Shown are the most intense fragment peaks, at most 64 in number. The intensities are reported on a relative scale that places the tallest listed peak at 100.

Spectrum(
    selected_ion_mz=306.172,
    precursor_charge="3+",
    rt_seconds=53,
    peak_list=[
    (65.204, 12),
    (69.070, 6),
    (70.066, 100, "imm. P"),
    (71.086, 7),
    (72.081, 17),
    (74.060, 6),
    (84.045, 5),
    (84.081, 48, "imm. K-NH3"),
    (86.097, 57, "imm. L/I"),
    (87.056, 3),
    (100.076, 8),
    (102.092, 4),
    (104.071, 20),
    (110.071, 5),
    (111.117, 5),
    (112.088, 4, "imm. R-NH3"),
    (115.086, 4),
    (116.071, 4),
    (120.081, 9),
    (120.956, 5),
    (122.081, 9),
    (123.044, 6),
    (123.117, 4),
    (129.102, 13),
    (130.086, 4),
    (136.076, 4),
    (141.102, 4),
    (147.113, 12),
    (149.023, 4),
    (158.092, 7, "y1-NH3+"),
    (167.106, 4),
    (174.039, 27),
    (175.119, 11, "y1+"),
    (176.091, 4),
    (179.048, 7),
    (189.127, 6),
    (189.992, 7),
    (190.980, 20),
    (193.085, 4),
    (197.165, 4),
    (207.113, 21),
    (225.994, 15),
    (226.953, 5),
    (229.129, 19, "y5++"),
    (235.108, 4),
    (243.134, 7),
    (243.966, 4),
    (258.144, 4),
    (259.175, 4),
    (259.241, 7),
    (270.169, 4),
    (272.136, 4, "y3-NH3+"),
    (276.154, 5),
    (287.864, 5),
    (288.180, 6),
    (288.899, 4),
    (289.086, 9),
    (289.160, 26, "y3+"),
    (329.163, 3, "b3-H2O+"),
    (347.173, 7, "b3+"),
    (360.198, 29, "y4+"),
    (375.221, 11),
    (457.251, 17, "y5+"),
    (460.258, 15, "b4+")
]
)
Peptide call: KSMIPAGGR 98%
PTMs: none; Chemical formula: C38H69N13O11S; Monoisotopic mass: 915.4960 Da; Matched intensity: 48%; Cleavages seen: 5 of 8; Species: Homo sapiens; Order not shown by the fragments: K1-M3

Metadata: The origin of the sample is Homo sapiens. Recorded for this sample: material: kidney tumour tissue; clinical group: renal cell carcinoma; extract: HLA class I immunopeptides (W6/32 immunoprecipitation); fraction: 10. No protease was added before measurement. Instrument: Q Exactive HF.